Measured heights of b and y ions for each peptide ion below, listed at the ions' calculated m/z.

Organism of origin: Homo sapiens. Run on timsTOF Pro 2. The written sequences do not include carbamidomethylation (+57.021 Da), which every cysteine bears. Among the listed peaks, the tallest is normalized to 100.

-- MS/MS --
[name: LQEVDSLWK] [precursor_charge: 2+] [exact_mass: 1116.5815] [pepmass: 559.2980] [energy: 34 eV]
m=242.150 i=16 b2
m=333.192 i=60 y2
m=371.193 i=33 b3
m=446.276 i=26 y3
m=533.308 i=25 y4
m=648.335 i=56 y5
m=672.320 i=33 b6
m=747.404 i=62 y6
m=876.446 i=100 y7
m=971.483 i=19 b8
m=1004.505 i=25 y8

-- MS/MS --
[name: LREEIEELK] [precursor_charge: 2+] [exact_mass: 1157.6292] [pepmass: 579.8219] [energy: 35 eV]
m=260.197 i=90 y2
m=389.239 i=41 y3
m=399.235 i=38 b3
m=528.278 i=43 b4
m=641.362 i=20 b5
m=770.404 i=100 b6
m=889.451 i=53 y7
m=899.447 i=47 b7
m=1012.531 i=45 b8

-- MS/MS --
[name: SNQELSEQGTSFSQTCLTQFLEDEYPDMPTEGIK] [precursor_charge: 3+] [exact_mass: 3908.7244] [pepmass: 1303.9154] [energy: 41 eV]
m=459.183 i=53 b4
m=572.267 i=59 b5
m=644.361 i=22 y6
m=659.299 i=48 b6
m=775.402 i=55 y7
m=788.342 i=49 b7
m=890.429 i=49 y8
m=892.408 i=73 y15++
m=916.401 i=63 b8
m=956.438 i=98 y16++
m=987.482 i=100 y9
m=1006.961 i=64 y17++
m=1074.470 i=63 b10
m=1143.519 i=40 y19++
m=1150.545 i=9 y10
m=1194.045 i=74 y20++
m=1301.588 i=38 y22++
m=1308.570 i=44 b12
m=1375.122 i=64 y23++
m=1418.638 i=41 y24++
m=1497.673 i=45 y26++
m=1523.657 i=37 y13
m=1523.661 i=35 b14
m=1561.702 i=30 y27++
m=1636.741 i=34 y14

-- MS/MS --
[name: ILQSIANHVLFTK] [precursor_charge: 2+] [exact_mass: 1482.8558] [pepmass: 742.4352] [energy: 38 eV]
m=355.234 i=37 b3
m=395.229 i=40 y3
m=442.266 i=7 b4
m=508.313 i=58 y4
m=607.381 i=100 y5
m=626.387 i=17 b6
m=740.430 i=38 b7
m=744.440 i=28 y6
m=858.483 i=30 y7
m=877.489 i=54 b8
m=929.520 i=42 y8
m=976.557 i=48 b9
m=1042.604 i=21 y9
m=1129.636 i=33 y10
m=1236.710 i=42 b11
m=1257.695 i=6 y11

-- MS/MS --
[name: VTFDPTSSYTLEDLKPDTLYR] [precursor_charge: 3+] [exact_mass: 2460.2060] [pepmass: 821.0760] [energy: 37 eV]
m=334.174 i=39 y5++
m=463.219 i=69 b4
m=552.314 i=58 y4
m=560.271 i=85 b5
m=748.351 i=38 b7
m=764.394 i=47 y6
m=892.489 i=58 y7
m=998.447 i=47 b9
m=1000.005 i=42 y17++
m=1057.518 i=100 y18++
m=1062.523 i=8 b19++
m=1120.600 i=45 y9
m=1131.052 i=51 y19++
m=1456.648 i=9 b13
m=1569.732 i=79 b14

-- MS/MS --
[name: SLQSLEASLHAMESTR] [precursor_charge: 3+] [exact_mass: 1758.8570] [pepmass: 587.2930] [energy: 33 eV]
m=276.167 i=47 y2
m=363.199 i=46 y3
m=416.193 i=45 y7++
m=472.735 i=93 y8++
m=492.241 i=61 y4
m=516.251 i=70 y9++
m=551.769 i=77 y10++
m=616.290 i=38 y11++
m=623.282 i=46 y5
m=672.832 i=100 y12++
m=694.319 i=84 y6
m=716.348 i=40 y13++
m=780.378 i=37 y14++
m=831.378 i=85 y7
m=944.462 i=35 y8
m=1031.494 i=15 y9
m=1102.531 i=37 y10
m=1231.574 i=40 y11
m=1344.658 i=17 y12

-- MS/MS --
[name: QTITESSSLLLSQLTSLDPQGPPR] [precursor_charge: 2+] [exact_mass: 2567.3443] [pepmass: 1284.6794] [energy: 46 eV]
m=369.224 i=78 y3
m=554.305 i=100 y5
m=651.357 i=73 y6
m=766.384 i=90 y7
m=879.468 i=82 y8
m=966.500 i=69 y9
m=1067.548 i=16 y10
m=1173.636 i=46 b11
m=1180.632 i=40 y11
m=1501.811 i=81 b14
m=1508.807 i=30 y14

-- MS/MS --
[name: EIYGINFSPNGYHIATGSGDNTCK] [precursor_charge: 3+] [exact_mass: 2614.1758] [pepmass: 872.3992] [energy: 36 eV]
m=243.134 i=100 b2
m=307.143 i=51 y2
m=406.197 i=40 b3
m=463.219 i=63 b4
m=576.303 i=44 b5
m=630.786 i=46 y12++
m=690.346 i=26 b6
m=694.282 i=20 y6
m=740.828 i=55 y14++
m=797.849 i=69 y15++
m=837.414 i=34 b7
m=838.336 i=57 y8
m=838.907 i=36 b15++
m=846.376 i=29 y16++
m=889.431 i=7 b16++
m=889.892 i=39 y17++
m=939.384 i=51 y9
m=963.426 i=45 y18++
m=1010.421 i=66 y10
m=1020.447 i=83 y19++
m=1021.499 i=42 b9
m=1076.990 i=14 y20++
m=1105.500 i=25 y21++
m=1187.032 i=66 y22++
m=1243.574 i=39 y23++
m=1260.564 i=38 y12
m=1355.627 i=15 b12